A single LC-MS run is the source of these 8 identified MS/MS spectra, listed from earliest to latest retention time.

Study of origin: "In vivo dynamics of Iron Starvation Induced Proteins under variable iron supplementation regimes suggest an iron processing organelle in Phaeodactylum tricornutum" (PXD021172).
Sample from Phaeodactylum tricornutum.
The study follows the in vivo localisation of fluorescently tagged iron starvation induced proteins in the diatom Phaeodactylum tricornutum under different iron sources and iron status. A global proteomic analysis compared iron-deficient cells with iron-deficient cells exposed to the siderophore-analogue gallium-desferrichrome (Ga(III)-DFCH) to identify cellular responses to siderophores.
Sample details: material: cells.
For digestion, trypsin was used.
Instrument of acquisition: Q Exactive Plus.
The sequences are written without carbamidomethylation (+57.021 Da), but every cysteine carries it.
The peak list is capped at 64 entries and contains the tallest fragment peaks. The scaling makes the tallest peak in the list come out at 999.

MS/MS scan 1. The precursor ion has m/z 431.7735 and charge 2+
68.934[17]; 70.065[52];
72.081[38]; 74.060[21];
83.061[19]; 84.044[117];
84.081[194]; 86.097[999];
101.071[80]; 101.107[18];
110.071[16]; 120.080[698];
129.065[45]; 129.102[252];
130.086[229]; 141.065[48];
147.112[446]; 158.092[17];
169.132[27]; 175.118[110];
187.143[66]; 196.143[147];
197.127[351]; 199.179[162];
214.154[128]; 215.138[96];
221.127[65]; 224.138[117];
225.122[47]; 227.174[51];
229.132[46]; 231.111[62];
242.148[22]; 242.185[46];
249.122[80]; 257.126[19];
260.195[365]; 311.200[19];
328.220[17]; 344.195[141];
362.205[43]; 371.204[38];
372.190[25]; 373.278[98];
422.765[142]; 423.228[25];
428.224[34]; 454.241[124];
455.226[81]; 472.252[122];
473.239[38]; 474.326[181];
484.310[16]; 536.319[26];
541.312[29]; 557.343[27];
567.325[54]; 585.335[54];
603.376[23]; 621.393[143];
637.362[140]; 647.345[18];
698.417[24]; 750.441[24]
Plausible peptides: {"QLFTILK": "confident, 99%"}
Calculated monoisotopic mass: 861.5324 Da
From protein: PDZ domain-containing protein (PTTT1_LOCUS10363, A0A8J9X493)
Taxon: Phaeodactylum tricornutum
Residues whose order the peaks leave open: Q1-L2
Assignments:
68.934[17] = n/a; 70.065[52] = n/a;
72.081[38] = n/a; 74.060[21] = Imm-T;
83.061[19] = n/a; 84.044[117] = Imm-Q-NH3;
84.081[194] = Imm-K-NH3; 86.097[999] = Imm-L/I;
101.071[80] = a1; 101.107[18] = Imm-K;
110.071[16] = n/a; 120.080[698] = Imm-F;
129.065[45] = n/a; 129.102[252] = y1-H2O;
130.086[229] = y1-NH3; 141.065[48] = n/a;
147.112[446] = y1; 158.092[17] = n/a;
169.132[27] = n/a; 175.118[110] = n/a;
187.143[66] = int(TI-CO); 196.143[147] = n/a;
197.127[351] = int(TI-H2O); 199.179[162] = int(IL-CO);
214.154[128] = a2; 215.138[96] = int(TI);
221.127[65] = int(FT-CO); 224.138[117] = b2-H2O;
225.122[47] = b2-NH3; 227.174[51] = int(IL);
229.132[46] = n/a; 231.111[62] = int(FT-H2O);
242.148[22] = b2; 242.185[46] = y2-H2O;
249.122[80] = int(FT); 257.126[19] = n/a;
260.195[365] = y2; 311.200[19] = y5²⁺;
328.220[17] = int(TIL); 344.195[141] = int(LFT-H2O);
362.205[43] = int(LFT); 371.204[38] = b3-H2O;
372.190[25] = b3-NH3; 373.278[98] = y3;
422.765[142] = parent-H2O²⁺; 423.228[25] = n/a;
428.224[34] = n/a; 454.241[124] = n/a;
455.226[81] = n/a; 472.252[122] = b4-H2O;
473.239[38] = b4-NH3; 474.326[181] = y4;
484.310[16] = n/a; 536.319[26] = n/a;
541.312[29] = n/a; 557.343[27] = n/a;
567.325[54] = n/a; 585.335[54] = b5-H2O;
603.376[23] = n/a; 621.393[143] = y5;
637.362[140] = n/a; 647.345[18] = n/a;
698.417[24] = b6-H2O; 750.441[24] = n/a

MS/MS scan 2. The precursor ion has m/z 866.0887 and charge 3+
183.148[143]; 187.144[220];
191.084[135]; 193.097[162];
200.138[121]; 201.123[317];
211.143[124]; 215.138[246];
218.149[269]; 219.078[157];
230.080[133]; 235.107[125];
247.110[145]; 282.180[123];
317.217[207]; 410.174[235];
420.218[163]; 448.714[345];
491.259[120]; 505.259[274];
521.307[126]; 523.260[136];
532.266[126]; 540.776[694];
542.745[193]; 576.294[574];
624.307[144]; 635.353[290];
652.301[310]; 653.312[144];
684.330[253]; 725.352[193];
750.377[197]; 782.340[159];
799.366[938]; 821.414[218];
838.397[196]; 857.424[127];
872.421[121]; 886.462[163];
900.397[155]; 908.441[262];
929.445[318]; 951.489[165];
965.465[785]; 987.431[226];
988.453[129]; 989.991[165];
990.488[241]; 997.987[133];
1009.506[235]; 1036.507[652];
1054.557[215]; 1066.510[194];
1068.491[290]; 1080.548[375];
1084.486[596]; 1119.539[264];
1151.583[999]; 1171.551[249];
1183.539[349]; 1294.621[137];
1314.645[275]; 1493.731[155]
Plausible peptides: {"NTGHLEFPLAAYVM[Oxidation]AGSADNGFVAK": "confident, 99%"}
Calculated monoisotopic mass: 2595.2428 Da
From protein: Uncharacterized protein (PTTT1_LOCUS37588, A0A8J9X4X0)
Taxon: Phaeodactylum tricornutum
Residues whose order the peaks leave open: N1-H4, G21-F22, A24-K25
Assignments:
183.148[143] = int(PL-CO); 187.144[220] = n/a;
191.084[135] = int(M[Oxidation]A-CO); 193.097[162] = n/a;
200.138[121] = y2-H2O; 201.123[317] = y2-NH3;
211.143[124] = int(PL); 215.138[246] = n/a;
218.149[269] = y2; 219.078[157] = int(M[Oxidation]A);
230.080[133] = n/a; 235.107[125] = int(AY);
247.110[145] = int(VM[Oxidation]); 282.180[123] = int(PLA);
317.217[207] = y3; 410.174[235] = b4;
420.218[163] = n/a; 448.714[345] = b8²⁺;
491.259[120] = n/a; 505.259[274] = b9²⁺;
521.307[126] = y5; 523.260[136] = b5;
532.266[126] = b10-NH3²⁺; 540.776[694] = b10²⁺;
542.745[193] = n/a; 576.294[574] = b11²⁺;
624.307[144] = a6; 635.353[290] = y6;
652.301[310] = b6; 653.312[144] = n/a;
684.330[253] = n/a; 725.352[193] = n/a;
750.377[197] = y7; 782.340[159] = b7-NH3;
799.366[938] = b7; 821.414[218] = y8;
838.397[196] = n/a; 857.424[127] = n/a;
872.421[121] = n/a; 886.462[163] = n/a;
900.397[155] = n/a; 908.441[262] = y9;
929.445[318] = n/a; 951.489[165] = n/a;
965.465[785] = y10; 987.431[226] = n/a;
988.453[129] = n/a; 989.991[165] = n/a;
990.488[241] = n/a; 997.987[133] = n/a;
1009.506[235] = b9; 1036.507[652] = y11;
1054.557[215] = n/a; 1066.510[194] = n/a;
1068.491[290] = n/a; 1080.548[375] = b10;
1084.486[596] = n/a; 1119.539[264] = y12-CH4SO;
1151.583[999] = b11; 1171.551[249] = n/a;
1183.539[349] = y12; 1294.621[137] = n/a;
1314.645[275] = b12; 1493.731[155] = n/a

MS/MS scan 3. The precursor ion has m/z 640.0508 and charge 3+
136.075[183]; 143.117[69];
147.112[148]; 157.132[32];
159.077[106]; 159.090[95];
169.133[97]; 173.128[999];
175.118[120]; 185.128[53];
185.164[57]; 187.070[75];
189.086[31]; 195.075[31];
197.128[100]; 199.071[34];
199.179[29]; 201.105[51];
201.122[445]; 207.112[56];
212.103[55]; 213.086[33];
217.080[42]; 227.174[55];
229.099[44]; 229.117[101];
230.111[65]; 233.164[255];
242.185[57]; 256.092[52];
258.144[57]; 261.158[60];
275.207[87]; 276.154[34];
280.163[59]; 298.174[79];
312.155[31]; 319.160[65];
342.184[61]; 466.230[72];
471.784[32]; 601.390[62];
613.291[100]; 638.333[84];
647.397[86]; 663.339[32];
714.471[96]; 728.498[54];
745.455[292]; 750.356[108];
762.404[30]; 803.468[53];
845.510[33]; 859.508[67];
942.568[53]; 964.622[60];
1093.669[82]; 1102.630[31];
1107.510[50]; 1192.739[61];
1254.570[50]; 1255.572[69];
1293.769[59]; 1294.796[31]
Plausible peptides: {"TVLDPVTVEHVVAGILKK": "confident, 99%"}
Calculated monoisotopic mass: 1917.1299 Da
From protein: Biotin carboxylase (ACC2, B7GEB5)
Taxon: Phaeodactylum tricornutum
Residues whose order the peaks leave open: T1-V2, L3-D4, P5-V6, H10-V11, V12-L16
Assignments:
136.075[183] = n/a; 143.117[69] = n/a;
147.112[148] = y1; 157.132[32] = n/a;
159.077[106] = n/a; 159.090[95] = n/a;
169.133[97] = int(PV-CO); 173.128[999] = a2;
175.118[120] = n/a; 185.128[53] = n/a;
185.164[57] = n/a; 187.070[75] = n/a;
189.086[31] = n/a; 195.075[31] = n/a;
197.128[100] = int(PV); 199.071[34] = n/a;
199.179[29] = int(IL-CO); 201.105[51] = n/a;
201.122[445] = b2; 207.112[56] = n/a;
212.103[55] = n/a; 213.086[33] = int(DP);
217.080[42] = n/a; 227.174[55] = int(IL);
229.099[44] = n/a; 229.117[101] = int(LD);
230.111[65] = n/a; 233.164[255] = n/a;
242.185[57] = int(LK); 256.092[52] = n/a;
258.144[57] = n/a; 261.158[60] = n/a;
275.207[87] = y2; 276.154[34] = n/a;
280.163[59] = int(PVT-H2O); 298.174[79] = int(PVT);
312.155[31] = int(DPV); 319.160[65] = n/a;
342.184[61] = n/a; 466.230[72] = n/a;
471.784[32] = n/a; 601.390[62] = n/a;
613.291[100] = n/a; 638.333[84] = n/a;
647.397[86] = y12²⁺; 663.339[32] = int(PVTVEH);
714.471[96] = n/a; 728.498[54] = y7;
745.455[292] = y14²⁺; 750.356[108] = n/a;
762.404[30] = n/a; 803.468[53] = n/a;
845.510[33] = n/a; 859.508[67] = y16²⁺;
942.568[53] = n/a; 964.622[60] = y9;
1093.669[82] = y10; 1102.630[31] = n/a;
1107.510[50] = n/a; 1192.739[61] = y11;
1254.570[50] = n/a; 1255.572[69] = n/a;
1293.769[59] = y12; 1294.796[31] = n/a
Looks chimeric with: FLDASEFDEIHFFGDK, charge 3, m/z 639.63; its peaks: b2 at 261.16, y3 at 319.16, y4 at 466.23, y5 at 613.29, y6 at 750.36, y9 at 1107.51, y10 at 1254.57

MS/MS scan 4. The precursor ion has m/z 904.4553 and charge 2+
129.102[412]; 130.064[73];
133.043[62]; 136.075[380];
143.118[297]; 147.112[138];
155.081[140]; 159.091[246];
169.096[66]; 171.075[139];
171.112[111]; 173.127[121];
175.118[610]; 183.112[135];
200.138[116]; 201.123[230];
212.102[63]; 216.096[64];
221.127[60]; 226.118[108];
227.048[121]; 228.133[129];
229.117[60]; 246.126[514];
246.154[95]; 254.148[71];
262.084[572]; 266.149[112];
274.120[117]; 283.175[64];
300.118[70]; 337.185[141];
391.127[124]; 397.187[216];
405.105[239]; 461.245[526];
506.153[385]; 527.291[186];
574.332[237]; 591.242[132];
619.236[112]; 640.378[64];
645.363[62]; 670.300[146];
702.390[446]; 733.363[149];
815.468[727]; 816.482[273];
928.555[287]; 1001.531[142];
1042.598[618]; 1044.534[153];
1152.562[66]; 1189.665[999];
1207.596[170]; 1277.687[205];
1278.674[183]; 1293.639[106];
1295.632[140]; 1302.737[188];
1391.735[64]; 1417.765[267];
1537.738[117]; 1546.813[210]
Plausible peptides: {"TCEDIFNILQISQAR": "confident, 99%"}
Calculated monoisotopic mass: 1806.8934 Da
From protein: eIF3a PCI domain-containing protein (PTTT1_LOCUS14259, A0A8J9S3E1)
Taxon: Phaeodactylum tricornutum
Residues whose order the peaks leave open: T1-C2, S12-Q13
Assignments:
129.102[412] = n/a; 130.064[73] = n/a;
133.043[62] = Imm-C(cam); 136.075[380] = n/a;
143.118[297] = n/a; 147.112[138] = n/a;
155.081[140] = n/a; 159.091[246] = n/a;
169.096[66] = n/a; 171.075[139] = n/a;
171.112[111] = n/a; 173.127[121] = int(IS-CO);
175.118[610] = y1; 183.112[135] = int(IS-H2O);
200.138[116] = int(NI-CO); 201.123[230] = int(IS);
212.102[63] = n/a; 216.096[64] = int(SQ);
221.127[60] = n/a; 226.118[108] = n/a;
227.048[121] = n/a; 228.133[129] = int(NI);
229.117[60] = int(DI); 246.126[514] = n/a;
246.154[95] = y2; 254.148[71] = n/a;
262.084[572] = b2; 266.149[112] = n/a;
274.120[117] = n/a; 283.175[64] = n/a;
300.118[70] = n/a; 337.185[141] = n/a;
391.127[124] = b3; 397.187[216] = n/a;
405.105[239] = int(CED); 461.245[526] = y4;
506.153[385] = b4; 527.291[186] = n/a;
574.332[237] = y5; 591.242[132] = a5;
619.236[112] = b5; 640.378[64] = n/a;
645.363[62] = n/a; 670.300[146] = n/a;
702.390[446] = y6; 733.363[149] = n/a;
815.468[727] = y7; 816.482[273] = n/a;
928.555[287] = y8; 1001.531[142] = n/a;
1042.598[618] = y9; 1044.534[153] = n/a;
1152.562[66] = n/a; 1189.665[999] = y10;
1207.596[170] = n/a; 1277.687[205] = n/a;
1278.674[183] = n/a; 1293.639[106] = n/a;
1295.632[140] = n/a; 1302.737[188] = y11;
1391.735[64] = n/a; 1417.765[267] = y12;
1537.738[117] = n/a; 1546.813[210] = y13

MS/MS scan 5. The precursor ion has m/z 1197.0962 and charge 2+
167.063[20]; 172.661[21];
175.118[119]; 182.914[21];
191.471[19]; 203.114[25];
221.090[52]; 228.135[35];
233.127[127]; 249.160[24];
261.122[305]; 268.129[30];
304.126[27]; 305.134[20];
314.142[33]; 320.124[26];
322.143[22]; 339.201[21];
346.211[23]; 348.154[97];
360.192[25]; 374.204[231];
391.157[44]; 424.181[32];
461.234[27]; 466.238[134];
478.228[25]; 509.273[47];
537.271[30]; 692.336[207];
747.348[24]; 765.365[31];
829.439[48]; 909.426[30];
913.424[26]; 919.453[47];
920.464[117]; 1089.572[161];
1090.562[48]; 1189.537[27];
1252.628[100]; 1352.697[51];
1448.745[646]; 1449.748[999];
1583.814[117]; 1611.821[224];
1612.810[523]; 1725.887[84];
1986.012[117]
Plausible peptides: {"YGTSPYIYPVYGLGGLPEGFSR": "probable, 90%"}
Calculated monoisotopic mass: 2392.1739 Da
From protein: Rab GDP dissociation inhibitor (PTTT1_LOCUS21044, A0A8J9S678)
Taxon: Phaeodactylum tricornutum
Residues whose order the peaks leave open: Y1-G2, S4-I7, P9-V10, G12-L13, G14-L16, P17-E18, G19-S21
Assignments:
167.063[20] = n/a; 172.661[21] = n/a;
175.118[119] = y1; 182.914[21] = n/a;
191.471[19] = n/a; 203.114[25] = n/a;
221.090[52] = b2; 228.135[35] = int(GLG);
233.127[127] = n/a; 249.160[24] = n/a;
261.122[305] = n/a; 268.129[30] = n/a;
304.126[27] = b3-H2O; 305.134[20] = n/a;
314.142[33] = n/a; 320.124[26] = n/a;
322.143[22] = b3; 339.201[21] = n/a;
346.211[23] = n/a; 348.154[97] = int(SPY);
360.192[25] = int(YPV); 374.204[231] = int(PYI);
391.157[44] = b4-H2O; 424.181[32] = n/a;
461.234[27] = n/a; 466.238[134] = y4;
478.228[25] = n/a; 509.273[47] = n/a;
537.271[30] = int(PYIY); 692.336[207] = y6;
747.348[24] = n/a; 765.365[31] = n/a;
829.439[48] = n/a; 909.426[30] = n/a;
913.424[26] = n/a; 919.453[47] = y9;
920.464[117] = n/a; 1089.572[161] = y11;
1090.562[48] = n/a; 1189.537[27] = n/a;
1252.628[100] = y12; 1352.697[51] = n/a;
1448.745[646] = y14; 1449.748[999] = y14 iso1;
1583.814[117] = n/a; 1611.821[224] = y15;
1612.810[523] = n/a; 1725.887[84] = n/a;
1986.012[117] = n/a

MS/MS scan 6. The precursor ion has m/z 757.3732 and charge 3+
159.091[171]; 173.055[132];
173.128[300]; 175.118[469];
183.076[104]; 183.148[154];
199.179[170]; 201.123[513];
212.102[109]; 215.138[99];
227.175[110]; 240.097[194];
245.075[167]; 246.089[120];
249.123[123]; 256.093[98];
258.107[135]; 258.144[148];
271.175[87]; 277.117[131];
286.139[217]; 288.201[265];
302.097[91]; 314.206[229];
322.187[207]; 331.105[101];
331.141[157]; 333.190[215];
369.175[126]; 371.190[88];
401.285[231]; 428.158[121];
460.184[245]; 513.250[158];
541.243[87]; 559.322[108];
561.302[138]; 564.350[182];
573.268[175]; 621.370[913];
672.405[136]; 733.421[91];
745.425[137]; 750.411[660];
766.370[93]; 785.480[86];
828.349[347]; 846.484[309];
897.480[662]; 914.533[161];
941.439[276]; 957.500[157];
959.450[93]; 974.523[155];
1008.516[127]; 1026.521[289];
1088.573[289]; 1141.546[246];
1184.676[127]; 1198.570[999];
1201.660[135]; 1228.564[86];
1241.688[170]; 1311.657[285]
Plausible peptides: {"MAQEIDGTILGDEFEGYILR": "confident, 99%"}
Calculated monoisotopic mass: 2269.0936 Da
From protein: 40S ribosomal protein S6 (PHATR_18559, B5Y4X4)
Taxon: Phaeodactylum tricornutum
Residues whose order the peaks leave open: M1-Q3, D6-I9
Assignments:
159.091[171] = n/a; 173.055[132] = int(DG);
173.128[300] = n/a; 175.118[469] = y1;
183.076[104] = n/a; 183.148[154] = n/a;
199.179[170] = int(IL-CO); 201.123[513] = n/a;
212.102[109] = n/a; 215.138[99] = int(TI);
227.175[110] = int(IL); 240.097[194] = int(QE-H2O);
245.075[167] = int(DE); 246.089[120] = n/a;
249.123[123] = int(EF-CO); 256.093[98] = n/a;
258.107[135] = int(QE); 258.144[148] = n/a;
271.175[87] = y2-NH3; 277.117[131] = int(EF);
286.139[217] = int(IDG); 288.201[265] = y2;
302.097[91] = int(GDE); 314.206[229] = n/a;
322.187[207] = n/a; 331.105[101] = n/a;
331.141[157] = b3; 333.190[215] = n/a;
369.175[126] = n/a; 371.190[88] = int(QEI);
401.285[231] = y3; 428.158[121] = n/a;
460.184[245] = b4; 513.250[158] = n/a;
541.243[87] = n/a; 559.322[108] = n/a;
561.302[138] = n/a; 564.350[182] = y4;
573.268[175] = b5; 621.370[913] = y5;
672.405[136] = n/a; 733.421[91] = n/a;
745.425[137] = n/a; 750.411[660] = y6;
766.370[93] = n/a; 785.480[86] = n/a;
828.349[347] = b8-H2O; 846.484[309] = n/a;
897.480[662] = y7; 914.533[161] = n/a;
941.439[276] = b9-H2O; 957.500[157] = n/a;
959.450[93] = b9; 974.523[155] = n/a;
1008.516[127] = y8-H2O; 1026.521[289] = y8;
1088.573[289] = n/a; 1141.546[246] = y9;
1184.676[127] = n/a; 1198.570[999] = y10;
1201.660[135] = n/a; 1228.564[86] = n/a;
1241.688[170] = n/a; 1311.657[285] = y11

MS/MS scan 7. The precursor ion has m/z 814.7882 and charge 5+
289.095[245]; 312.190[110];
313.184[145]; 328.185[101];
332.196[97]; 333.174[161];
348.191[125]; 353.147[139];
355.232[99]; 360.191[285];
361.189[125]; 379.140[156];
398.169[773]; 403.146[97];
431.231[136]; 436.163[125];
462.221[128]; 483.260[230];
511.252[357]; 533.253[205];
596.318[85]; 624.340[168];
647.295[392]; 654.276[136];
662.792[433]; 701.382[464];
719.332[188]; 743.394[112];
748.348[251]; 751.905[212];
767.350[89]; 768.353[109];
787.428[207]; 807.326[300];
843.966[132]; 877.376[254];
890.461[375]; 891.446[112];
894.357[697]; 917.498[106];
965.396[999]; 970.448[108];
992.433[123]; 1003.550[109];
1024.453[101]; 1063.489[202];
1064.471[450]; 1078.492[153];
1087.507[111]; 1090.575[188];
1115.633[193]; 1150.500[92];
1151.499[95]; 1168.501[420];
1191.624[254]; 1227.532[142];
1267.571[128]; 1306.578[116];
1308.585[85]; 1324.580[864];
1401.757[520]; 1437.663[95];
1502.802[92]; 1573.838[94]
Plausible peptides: {"YAYIIENDGFTEKAEAEGATFAAAVLPYVASCNAEDAK": "probable, 90%"}
Calculated monoisotopic mass: 4068.8939 Da
From protein: Iron starvation induced protein (ISIP2A, B7FYL2)
Taxon: Phaeodactylum tricornutum
Residues whose order the peaks leave open: Y1-Y3, E6-T20, F21-A24, D36-K38
Assignments:
289.095[245] = n/a; 312.190[110] = n/a;
313.184[145] = int(AAAV); 328.185[101] = n/a;
332.196[97] = n/a; 333.174[161] = y3;
348.191[125] = int(AYI); 353.147[139] = n/a;
355.232[99] = int(AAVL); 360.191[285] = int(PYV);
361.189[125] = n/a; 379.140[156] = n/a;
398.169[773] = b3; 403.146[97] = n/a;
431.231[136] = n/a; 436.163[125] = n/a;
462.221[128] = y4; 483.260[230] = a4;
511.252[357] = b4; 533.253[205] = y5;
596.318[85] = n/a; 624.340[168] = b5;
647.295[392] = y6; 654.276[136] = y12-NH3²⁺;
662.792[433] = y12²⁺; 701.382[464] = n/a;
719.332[188] = y13²⁺; 743.394[112] = n/a;
748.348[251] = n/a; 751.905[212] = n/a;
767.350[89] = n/a; 768.353[109] = n/a;
787.428[207] = n/a; 807.326[300] = y7;
843.966[132] = n/a; 877.376[254] = n/a;
890.461[375] = n/a; 891.446[112] = n/a;
894.357[697] = y8; 917.498[106] = n/a;
965.396[999] = y9; 970.448[108] = n/a;
992.433[123] = n/a; 1003.550[109] = n/a;
1024.453[101] = n/a; 1063.489[202] = n/a;
1064.471[450] = y10; 1078.492[153] = b20-H2O²⁺;
1087.507[111] = b20²⁺; 1090.575[188] = n/a;
1115.633[193] = n/a; 1150.500[92] = n/a;
1151.499[95] = n/a; 1168.501[420] = n/a;
1191.624[254] = n/a; 1227.532[142] = y11;
1267.571[128] = b24²⁺; 1306.578[116] = y12-H2O;
1308.585[85] = n/a; 1324.580[864] = y12;
1401.757[520] = n/a; 1437.663[95] = y13;
1502.802[92] = n/a; 1573.838[94] = n/a

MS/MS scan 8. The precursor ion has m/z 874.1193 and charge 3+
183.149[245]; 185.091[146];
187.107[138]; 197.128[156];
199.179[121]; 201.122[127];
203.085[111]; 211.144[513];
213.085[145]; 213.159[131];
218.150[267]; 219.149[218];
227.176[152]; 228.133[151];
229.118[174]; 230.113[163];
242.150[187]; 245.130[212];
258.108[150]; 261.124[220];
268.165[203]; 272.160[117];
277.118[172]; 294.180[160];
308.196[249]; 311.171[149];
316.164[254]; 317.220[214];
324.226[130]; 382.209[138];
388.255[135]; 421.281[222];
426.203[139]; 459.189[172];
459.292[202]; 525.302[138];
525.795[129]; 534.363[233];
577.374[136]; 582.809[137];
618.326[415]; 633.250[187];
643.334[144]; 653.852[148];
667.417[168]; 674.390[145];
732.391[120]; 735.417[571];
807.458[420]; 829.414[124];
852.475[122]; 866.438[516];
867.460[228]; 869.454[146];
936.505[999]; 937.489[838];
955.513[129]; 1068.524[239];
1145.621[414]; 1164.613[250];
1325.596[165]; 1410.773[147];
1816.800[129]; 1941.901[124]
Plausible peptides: {"FVPPLIISADEIDAAMAMFEAAVAK": "probable, 90%"}
Calculated monoisotopic mass: 2619.3328 Da
From protein: acetylornithine transaminase (PHATRDRAFT_50577, B7GEJ6)
Taxon: Phaeodactylum tricornutum
Residues whose order the peaks leave open: F1-I6, I7-D13, F19-E20, A24-K25
Assignments:
183.149[245] = n/a; 185.091[146] = n/a;
187.107[138] = n/a; 197.128[156] = n/a;
199.179[121] = n/a; 201.122[127] = y2-NH3;
203.085[111] = n/a; 211.144[513] = n/a;
213.085[145] = n/a; 213.159[131] = n/a;
218.150[267] = y2; 219.149[218] = a2;
227.176[152] = n/a; 228.133[151] = n/a;
229.118[174] = n/a; 230.113[163] = n/a;
242.150[187] = int(AAV); 245.130[212] = n/a;
258.108[150] = int(DAA); 261.124[220] = n/a;
268.165[203] = n/a; 272.160[117] = int(ISA);
277.118[172] = n/a; 294.180[160] = int(VPP);
308.196[249] = int(PPL); 311.171[149] = n/a;
316.164[254] = n/a; 317.220[214] = y3;
324.226[130] = int(PLI); 382.209[138] = n/a;
388.255[135] = y4; 421.281[222] = int(PPLI);
426.203[139] = n/a; 459.189[172] = n/a;
459.292[202] = y5; 525.302[138] = n/a;
525.795[129] = n/a; 534.363[233] = int(PPLII);
577.374[136] = n/a; 582.809[137] = n/a;
618.326[415] = n/a; 633.250[187] = n/a;
643.334[144] = n/a; 653.852[148] = n/a;
667.417[168] = b6; 674.390[145] = n/a;
732.391[120] = n/a; 735.417[571] = y7;
807.458[420] = n/a; 829.414[124] = n/a;
852.475[122] = n/a; 866.438[516] = y8;
867.460[228] = n/a; 869.454[146] = n/a;
936.505[999] = n/a; 937.489[838] = y9;
955.513[129] = n/a; 1068.524[239] = y10;
1145.621[414] = n/a; 1164.613[250] = b11-H2O;
1325.596[165] = n/a; 1410.773[147] = b13;
1816.800[129] = n/a; 1941.901[124] = n/a